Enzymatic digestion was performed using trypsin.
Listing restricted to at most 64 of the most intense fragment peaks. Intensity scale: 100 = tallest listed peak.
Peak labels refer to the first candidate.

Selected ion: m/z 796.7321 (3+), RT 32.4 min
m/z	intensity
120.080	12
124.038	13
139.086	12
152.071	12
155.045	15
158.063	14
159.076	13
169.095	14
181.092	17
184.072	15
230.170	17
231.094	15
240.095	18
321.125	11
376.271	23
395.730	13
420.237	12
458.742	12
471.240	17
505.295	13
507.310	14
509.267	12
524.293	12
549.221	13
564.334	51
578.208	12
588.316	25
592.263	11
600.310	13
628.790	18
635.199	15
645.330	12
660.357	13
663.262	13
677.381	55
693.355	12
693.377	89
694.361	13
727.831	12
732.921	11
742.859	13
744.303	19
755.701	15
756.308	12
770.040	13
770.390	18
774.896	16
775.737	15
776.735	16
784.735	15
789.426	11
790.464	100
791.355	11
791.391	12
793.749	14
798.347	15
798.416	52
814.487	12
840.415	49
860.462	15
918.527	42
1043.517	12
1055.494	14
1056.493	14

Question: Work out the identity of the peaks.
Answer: 120.080 [imm F] | 159.076 [TG internal] | 230.170 [intact tag] | 231.094 [ET internal] | 376.271 [y1] | 471.240 [y6++] | 505.295 [b2] | 507.310 [y2] | 564.334 [y3] | 660.357 [b4-NH3] | 677.381 [b4] | 693.377 [y4] | 790.464 [b5] | 791.355 [y12-NH3++] | 840.415 [y5] | 918.527 [b6] | 1055.494 [y7] | 1056.493 [y7 M+1]

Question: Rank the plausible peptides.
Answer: [TMT6plex]-QFTALQQETGNTM[Oxidation]EGMK[TMT6plex]
Posterior probability: 99%

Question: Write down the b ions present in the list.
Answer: b2, b4, b5 and b6.

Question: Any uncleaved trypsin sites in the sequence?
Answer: Zero missed sites.